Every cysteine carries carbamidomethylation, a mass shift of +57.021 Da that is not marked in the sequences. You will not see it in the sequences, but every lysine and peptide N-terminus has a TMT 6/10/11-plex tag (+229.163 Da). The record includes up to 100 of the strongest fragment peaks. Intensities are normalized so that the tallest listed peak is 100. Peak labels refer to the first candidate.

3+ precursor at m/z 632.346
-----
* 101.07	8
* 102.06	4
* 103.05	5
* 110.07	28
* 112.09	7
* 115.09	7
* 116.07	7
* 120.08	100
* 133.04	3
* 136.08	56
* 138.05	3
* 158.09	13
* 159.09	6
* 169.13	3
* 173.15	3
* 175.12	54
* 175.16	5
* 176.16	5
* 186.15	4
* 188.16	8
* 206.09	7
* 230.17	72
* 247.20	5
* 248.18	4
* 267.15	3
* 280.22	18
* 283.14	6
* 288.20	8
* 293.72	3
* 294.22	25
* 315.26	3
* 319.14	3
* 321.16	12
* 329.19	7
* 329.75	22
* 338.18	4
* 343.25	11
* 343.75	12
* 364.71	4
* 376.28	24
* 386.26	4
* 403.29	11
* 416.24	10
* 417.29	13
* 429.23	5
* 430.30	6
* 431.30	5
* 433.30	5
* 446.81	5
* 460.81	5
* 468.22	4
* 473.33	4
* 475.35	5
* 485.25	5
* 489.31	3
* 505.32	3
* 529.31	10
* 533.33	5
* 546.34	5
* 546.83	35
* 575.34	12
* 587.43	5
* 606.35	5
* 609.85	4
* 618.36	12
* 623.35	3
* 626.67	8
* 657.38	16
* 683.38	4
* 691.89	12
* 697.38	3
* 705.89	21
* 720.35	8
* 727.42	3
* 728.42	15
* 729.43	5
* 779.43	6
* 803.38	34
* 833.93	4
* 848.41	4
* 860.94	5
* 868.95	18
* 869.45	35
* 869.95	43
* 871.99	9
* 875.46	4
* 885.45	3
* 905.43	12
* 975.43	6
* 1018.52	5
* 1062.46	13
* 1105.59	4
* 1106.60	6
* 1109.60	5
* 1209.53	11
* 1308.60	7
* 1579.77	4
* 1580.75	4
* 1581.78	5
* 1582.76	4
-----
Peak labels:
175.12: y1
338.18: y2
485.25: y3
803.38: y6
975.43: y8
1062.46: y9
1209.53: y10
1308.60: y11
587.43: b1
294.22: b1 2+
343.75: b2 2+
417.29: b3 2+
460.81: b4 2+
489.31: b5 2+
546.83: b6 2+
575.34: b7 2+
705.89: b9 2+
779.43: b10 2+
158.09: y1-NH3
321.16: y2-NH3
468.22: y3-NH3
623.35: b8-H2O 2+
697.38: b9-NH3 2+
626.67: prec-NH3 3+
319.14: internal GNF
112.09: immonium R-NH3
120.08: immonium F
136.08: immonium Y
230.17: cleaved tag
Peptide candidates:
* KVFSGDGNFFYR (very high, 99%)
PTMs: only the fixed ones
Elemental formula: C84[13C]8H133N19[15N]2O22
Calculated mass: 1894.0143 Da
Bond coverage: 10 of 11
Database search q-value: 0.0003
Measured neutral mass: 1894.016 Da
Order not fixed by the main ion series: N8-F9

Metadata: Sampled organism(s): Canis lupus familiaris. Digestion enzyme: trypsin. MS/MS acquired on Q Exactive Plus.